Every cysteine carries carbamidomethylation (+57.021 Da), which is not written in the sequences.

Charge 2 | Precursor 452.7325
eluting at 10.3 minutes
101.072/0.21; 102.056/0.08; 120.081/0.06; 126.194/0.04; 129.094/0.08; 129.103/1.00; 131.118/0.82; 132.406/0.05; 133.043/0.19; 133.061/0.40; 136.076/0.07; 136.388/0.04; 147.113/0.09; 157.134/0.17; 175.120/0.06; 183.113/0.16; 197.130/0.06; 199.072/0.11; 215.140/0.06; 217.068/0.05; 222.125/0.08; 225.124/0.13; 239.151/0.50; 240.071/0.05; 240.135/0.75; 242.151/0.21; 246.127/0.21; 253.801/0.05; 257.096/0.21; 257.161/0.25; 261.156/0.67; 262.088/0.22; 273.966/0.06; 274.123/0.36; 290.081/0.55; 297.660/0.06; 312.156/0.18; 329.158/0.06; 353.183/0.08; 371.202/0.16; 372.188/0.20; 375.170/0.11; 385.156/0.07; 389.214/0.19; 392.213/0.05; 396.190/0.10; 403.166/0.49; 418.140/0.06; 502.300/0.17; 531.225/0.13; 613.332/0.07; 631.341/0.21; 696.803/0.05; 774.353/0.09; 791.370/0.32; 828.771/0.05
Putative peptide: ICEIQKN
ID confidence: near certain, 99%
Modified residues: only the fixed ones
Elemental formula: C37H65N11O13S
Precursor error: +2.3 ppm
Share of listed intensity explained: 40%
Bond coverage: 6 of 6
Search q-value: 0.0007
Observed mass: 903.450 Da
Residues the ladder does not order: none
Marked peaks: y_1 (133.061); y_2 (261.156); y_3 (389.214); y_4 (502.300); y_5 (631.341); y_6 (791.370); y_6(2+) (396.190); b_2 (274.123); b_3 (403.166); y_3-H2O (371.202); y_3-NH3 (372.188); y_5-H2O (613.332); y_6-NH3 (774.353); b_3-H2O (385.156); a_2 (246.127); a_3 (375.170); internal CEIQ (531.225); imm Q (101.072); imm E (102.056); imm C(cam) (133.043)

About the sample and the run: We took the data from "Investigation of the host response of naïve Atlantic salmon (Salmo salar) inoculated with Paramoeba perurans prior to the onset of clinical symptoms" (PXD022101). Material from Salmo salar was analysed. Sample details: material: blood serum. Protein digestion was performed with trypsin. Fragmentation by HCD; spectra measured on Q Exactive.